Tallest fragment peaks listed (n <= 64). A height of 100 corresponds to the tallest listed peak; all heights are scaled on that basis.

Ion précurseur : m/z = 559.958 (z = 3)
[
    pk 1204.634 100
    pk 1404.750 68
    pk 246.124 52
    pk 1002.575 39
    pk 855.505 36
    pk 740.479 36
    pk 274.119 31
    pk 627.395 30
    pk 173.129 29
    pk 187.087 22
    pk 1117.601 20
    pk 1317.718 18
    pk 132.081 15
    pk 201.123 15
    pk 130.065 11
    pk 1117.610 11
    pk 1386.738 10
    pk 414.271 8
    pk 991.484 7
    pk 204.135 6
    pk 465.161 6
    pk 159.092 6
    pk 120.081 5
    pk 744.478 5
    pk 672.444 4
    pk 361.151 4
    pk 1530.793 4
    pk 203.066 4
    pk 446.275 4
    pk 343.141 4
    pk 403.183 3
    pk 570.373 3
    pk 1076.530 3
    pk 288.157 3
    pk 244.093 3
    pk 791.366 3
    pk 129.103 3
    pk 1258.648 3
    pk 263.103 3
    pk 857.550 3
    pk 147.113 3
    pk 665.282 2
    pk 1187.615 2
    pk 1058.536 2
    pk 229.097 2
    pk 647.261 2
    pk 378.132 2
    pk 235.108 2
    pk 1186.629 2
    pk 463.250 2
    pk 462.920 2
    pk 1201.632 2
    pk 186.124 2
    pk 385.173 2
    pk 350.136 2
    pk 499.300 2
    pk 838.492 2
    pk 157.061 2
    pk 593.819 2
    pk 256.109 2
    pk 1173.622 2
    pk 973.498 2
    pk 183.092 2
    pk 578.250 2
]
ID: SWSLSDFDLGRPLGK
Certainty: 99%
Modifications: none
Molecular formula: C76H116N20O23
Calculated monoisotopic mass: 1676.8522 Da
Bond coverage: 12 of 14
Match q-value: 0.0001
Neutral mass: 1676.852 Da
Order not fixed by the main ion series: S1-W2, P12-L13
Interpreted peaks:
mz,ion
120.081,imm F
129.103,y_1-H2O
147.113,y_1
159.092,imm W
173.129,int SL-CO
186.124,y_2-H2O
201.123,int SL
203.066,int SD
204.135,y_2
235.108,int DF-CO
246.124,a_2
256.109,b_2-H2O
263.103,int DF
274.119,b_2
288.157,int SLS
343.141,b_3-H2O
350.136,int SDF
361.151,b_3
378.132,int DFD
403.183,int SLSD
414.271,y_4
465.161,int SDFD
570.373,y_5
593.819,y_11-H2O^2
627.395,y_6
740.479,y_7
855.505,y_8
1002.575,y_9
1117.601,y_10
1186.629,y_11-H2O
1187.615,y_11-NH3
1204.634,y_11
1317.718,y_12
1386.738,y_13-H2O
1404.750,y_13

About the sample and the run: Species listed for the study: Spodoptera frugiperda and Trichoplusia ni. The sample: strain: High Five; material: cells; extract: tryptic peptides, high pH reversed-phase prefractionated; method: MaxQuant Andromeda peak list, HCD FTMS. Proteins were digested with trypsin. Peaks come from MaxQuant's processed lists, in which most multiply charged fragments are given as 1+.